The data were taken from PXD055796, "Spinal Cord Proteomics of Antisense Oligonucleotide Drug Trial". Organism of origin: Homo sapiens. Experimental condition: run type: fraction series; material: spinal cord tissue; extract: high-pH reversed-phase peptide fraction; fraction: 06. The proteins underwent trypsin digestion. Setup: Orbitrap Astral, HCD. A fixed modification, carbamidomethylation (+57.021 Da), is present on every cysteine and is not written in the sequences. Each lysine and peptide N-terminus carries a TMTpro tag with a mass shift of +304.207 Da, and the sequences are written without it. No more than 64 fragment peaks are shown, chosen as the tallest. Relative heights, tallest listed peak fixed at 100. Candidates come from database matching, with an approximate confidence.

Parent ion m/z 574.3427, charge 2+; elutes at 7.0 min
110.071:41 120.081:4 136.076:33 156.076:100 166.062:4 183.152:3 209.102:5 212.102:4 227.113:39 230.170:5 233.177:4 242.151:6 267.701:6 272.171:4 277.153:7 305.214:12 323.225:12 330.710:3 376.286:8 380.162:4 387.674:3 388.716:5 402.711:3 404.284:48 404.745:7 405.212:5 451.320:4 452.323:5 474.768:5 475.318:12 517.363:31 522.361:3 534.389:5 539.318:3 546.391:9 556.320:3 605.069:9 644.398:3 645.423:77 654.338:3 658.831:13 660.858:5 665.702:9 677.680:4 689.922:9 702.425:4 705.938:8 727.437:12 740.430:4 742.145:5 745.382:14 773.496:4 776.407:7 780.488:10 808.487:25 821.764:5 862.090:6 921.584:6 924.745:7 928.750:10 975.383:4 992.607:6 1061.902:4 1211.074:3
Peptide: VIQYLAH (confidence 98%)
Modifications: only the fixed ones
Molecular formula: C48[13C]7H87N11[15N]2O13
Monoisotopic mass: 1146.6722 Da
Precursor mass error: -1.2 ppm
Bonds covered: 6 of 6
Peptide ends: one end was not made by the enzyme
Order not fixed by the main ion series: none
Marked peaks: 156.076 (y(1) +H); 227.113 (y(2) +A); 404.284 (b(1) +V); 517.363 (b(2) +I); 645.423 (b(3) +Q); 808.487 (b(4) +Y); 992.607 (b(6) +LA); 209.102 (y(2)-H2O); 376.286 (a(1)); 780.488 (a(4)); 242.151 (internal IQ); 277.153 (internal YL); 405.212 (internal IQY); 110.071 (immonium H); 136.076 (immonium Y); 305.214 (intact tag)